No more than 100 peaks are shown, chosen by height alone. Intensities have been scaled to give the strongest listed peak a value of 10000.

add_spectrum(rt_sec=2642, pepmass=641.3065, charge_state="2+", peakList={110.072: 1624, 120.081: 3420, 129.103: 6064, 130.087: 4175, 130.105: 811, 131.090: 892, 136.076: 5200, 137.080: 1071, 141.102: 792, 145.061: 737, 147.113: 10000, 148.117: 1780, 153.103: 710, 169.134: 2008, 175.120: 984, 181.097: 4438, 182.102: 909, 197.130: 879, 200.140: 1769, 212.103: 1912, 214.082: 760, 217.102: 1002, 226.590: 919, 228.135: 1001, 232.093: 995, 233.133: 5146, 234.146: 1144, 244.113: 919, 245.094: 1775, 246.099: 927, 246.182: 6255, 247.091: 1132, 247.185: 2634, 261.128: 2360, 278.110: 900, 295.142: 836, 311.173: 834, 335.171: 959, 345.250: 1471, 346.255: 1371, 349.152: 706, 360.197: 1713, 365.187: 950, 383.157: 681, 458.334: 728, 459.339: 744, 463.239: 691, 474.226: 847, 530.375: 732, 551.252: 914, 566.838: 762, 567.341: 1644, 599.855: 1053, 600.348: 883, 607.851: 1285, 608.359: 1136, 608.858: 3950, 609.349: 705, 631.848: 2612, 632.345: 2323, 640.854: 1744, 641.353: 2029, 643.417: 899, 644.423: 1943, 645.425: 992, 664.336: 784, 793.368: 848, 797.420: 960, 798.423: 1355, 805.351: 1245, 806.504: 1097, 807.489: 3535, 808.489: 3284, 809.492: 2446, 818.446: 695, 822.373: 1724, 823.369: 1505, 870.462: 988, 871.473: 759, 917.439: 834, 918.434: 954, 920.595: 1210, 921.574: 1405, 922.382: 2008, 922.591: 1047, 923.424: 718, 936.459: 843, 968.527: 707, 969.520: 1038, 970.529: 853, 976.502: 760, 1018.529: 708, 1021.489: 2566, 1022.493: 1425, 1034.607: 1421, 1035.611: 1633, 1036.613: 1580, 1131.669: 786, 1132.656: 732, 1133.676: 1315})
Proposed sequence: M[Oxidation]LVEELADMSK (0.99)
Modifications: oxidation on M1; Error: -0.6 ppm; Share of listed intensity explained: 26%; Bonds covered: 7 of 10; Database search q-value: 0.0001; Residues the ladder does not order: M1-L2, A7-D8
Marked peaks: y1-H2O (129.103) | y1-NH3 (130.087) | y1-H2O isotope (130.105) | y1-NH3 isotope (131.090) | y1 (147.113) | y1 isotope (148.117) | b2-CH4SO (197.130) | a2 (233.133) | y2 (234.146) | b2 (261.128) | b3 (360.197) | y3 (365.187) | y5 (551.252) | y6 (664.336) | b8 (917.439) | y9 (1021.489) | y9 isotope (1022.493)

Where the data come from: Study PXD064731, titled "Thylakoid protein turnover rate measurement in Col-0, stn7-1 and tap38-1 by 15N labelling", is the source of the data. The sample comes from Arabidopsis thaliana. Thylakoid proteins reduced (TCEP), alkylated (iodoacetamide), trypsin in-solution digest, C18 desalting; nano-LC (Ultimate 3000, PepMap C18) on Orbitrap Exploris 240 with a long acetonitrile gradient; 15N metabolic labelling for turnover. Recorded for this sample: strain: Col-0; genotype: wild type; treatment: 15N metabolic labelling. Proteins were cut into peptides with trypsin. Instrument and fragmentation method: Orbitrap Exploris 240, HCD.